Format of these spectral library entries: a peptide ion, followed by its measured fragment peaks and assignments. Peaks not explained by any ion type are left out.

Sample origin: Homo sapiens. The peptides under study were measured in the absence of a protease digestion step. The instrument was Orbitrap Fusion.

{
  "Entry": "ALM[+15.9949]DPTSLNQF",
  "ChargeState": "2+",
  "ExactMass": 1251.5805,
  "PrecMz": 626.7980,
  "ms2": [[1252.592, 834, "p"], [1087.509, 999, "b10"], [959.450, 368, "b9"], [845.406, 608, "b8"], [827.393, 94, "b8-H2O"], [806.403, 95, "y7"], [781.406, 77, "b8-CH4SO"], [732.324, 260, "b7"], [714.313, 85, "b7-H2O"], [645.290, 258, "b6"], [641.328, 77, "internal-PTSLNQ"], [608.302, 133, "y5"], [461.173, 79, "internal-M[+15.9949]DPT"], [447.191, 268, "b4"], [408.188, 195, "y3"], [391.162, 77, "y3-NH3"], [376.153, 57, "internal-LM[+15.9949]D"], [332.163, 82, "b3"], [314.135, 61, "internal-DPT"], [294.145, 100, "y2"], [286.141, 49, "internal-PTS"], [277.118, 159, "y2-NH3"], [276.134, 116, "y2-H2O"], [268.130, 97, "internal-PTS-H2O"], [263.069, 198, "internal-M[+15.9949]D"], [243.108, 89, "internal-NQ"], [228.134, 48, "internal-LN"], [199.107, 49, "internal-PT"], [185.128, 139, "b2"], [171.112, 89, "internal-PT-CO"], [166.086, 168, "y1"], [157.133, 164, "a2"], [120.080, 265, "immonium F"], [101.071, 101, "immonium Q"]]
}
Estimated confidence: 99%

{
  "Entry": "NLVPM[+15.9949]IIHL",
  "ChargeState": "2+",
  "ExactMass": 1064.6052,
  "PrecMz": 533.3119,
  "ms2": [[1065.626, 616, "p"], [838.491, 247, "y7"], [739.423, 999, "y6"], [675.424, 79, "y6-CH4SO"], [608.328, 37, "internal-PM[+15.9949]IIH"], [471.267, 51, "internal-PM[+15.9949]II"], [370.214, 39, "y6(2+)"], [358.182, 54, "internal-PM[+15.9949]I"], [327.206, 283, "b3"], [269.163, 123, "y2"], [251.152, 42, "y2-H2O"], [228.136, 254, "b2"], [200.141, 293, "a2"], [132.103, 43, "y1"], [110.072, 49, "immonium H"], [86.097, 295, "immonium L/I"]]
}
Estimated confidence: 99%

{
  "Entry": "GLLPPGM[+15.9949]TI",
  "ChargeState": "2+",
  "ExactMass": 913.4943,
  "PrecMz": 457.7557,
  "ms2": [[783.407, 34, "b8"], [744.397, 35, "y7"], [726.383, 75, "y7-H2O"], [682.361, 38, "b7"], [631.312, 999, "y6"], [613.302, 176, "y6-H2O"], [567.314, 325, "y6-CH4SO"], [534.259, 153, "y5"], [516.250, 20, "y5-H2O"], [500.217, 31, "internal-PPGM[+15.9949]T"], [470.261, 52, "y5-CH4SO"], [403.165, 18, "internal-PGM[+15.9949]T"], [381.249, 38, "b4"], [302.117, 29, "internal-PGM[+15.9949]"], [284.197, 223, "b3"], [252.134, 30, "internal-PPG"], [233.149, 61, "y2"], [171.112, 206, "b2"], [155.081, 48, "internal-PG"], [143.118, 264, "a2"], [132.101, 103, "y1"], [86.096, 925, "immonium L/I"]]
}
Estimated confidence: 99%